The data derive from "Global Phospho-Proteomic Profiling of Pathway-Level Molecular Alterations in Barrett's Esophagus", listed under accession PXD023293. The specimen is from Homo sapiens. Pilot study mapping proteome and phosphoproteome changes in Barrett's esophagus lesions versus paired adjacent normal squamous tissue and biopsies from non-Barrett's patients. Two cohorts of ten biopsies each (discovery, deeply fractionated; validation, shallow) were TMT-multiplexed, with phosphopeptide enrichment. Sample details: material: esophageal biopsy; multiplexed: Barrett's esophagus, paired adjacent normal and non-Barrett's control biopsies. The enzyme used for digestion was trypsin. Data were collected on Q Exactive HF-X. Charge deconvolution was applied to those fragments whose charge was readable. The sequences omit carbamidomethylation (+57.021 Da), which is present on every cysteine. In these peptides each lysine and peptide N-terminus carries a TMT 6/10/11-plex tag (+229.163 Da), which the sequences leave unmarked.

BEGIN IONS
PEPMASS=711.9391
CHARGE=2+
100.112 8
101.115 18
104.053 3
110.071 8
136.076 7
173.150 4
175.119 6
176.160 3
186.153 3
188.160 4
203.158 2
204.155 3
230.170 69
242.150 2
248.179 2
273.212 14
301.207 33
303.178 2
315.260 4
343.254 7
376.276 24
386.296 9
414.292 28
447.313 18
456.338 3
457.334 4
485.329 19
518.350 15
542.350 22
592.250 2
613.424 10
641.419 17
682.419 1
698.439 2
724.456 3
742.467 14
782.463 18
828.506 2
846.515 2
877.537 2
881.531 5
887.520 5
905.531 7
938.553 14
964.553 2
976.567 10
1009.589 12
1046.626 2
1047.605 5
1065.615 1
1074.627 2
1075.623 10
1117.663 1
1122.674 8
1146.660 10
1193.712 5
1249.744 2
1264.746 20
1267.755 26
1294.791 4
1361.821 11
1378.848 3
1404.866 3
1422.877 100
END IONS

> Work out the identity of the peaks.
376.276: y1
447.313: y2
518.350: y3
782.463: y5
881.531: y6
938.553: y7
1009.589: y8
1122.674: y9
301.207: b1
414.292: b2
485.329: b3
542.350: b4
641.419: b5
742.467: b6
905.531: b7
976.567: b8
1047.605: b9
724.456: b6-H2O
887.520: b7-H2O
273.212: a1
386.296: a2
457.334: a3
613.424: a5
877.537: a7
1422.877: p
242.150: internal LAG
136.076: imm. Y
230.170: whole tag

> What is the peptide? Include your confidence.
ALAGVTYAAK
Estimated confidence: 0.99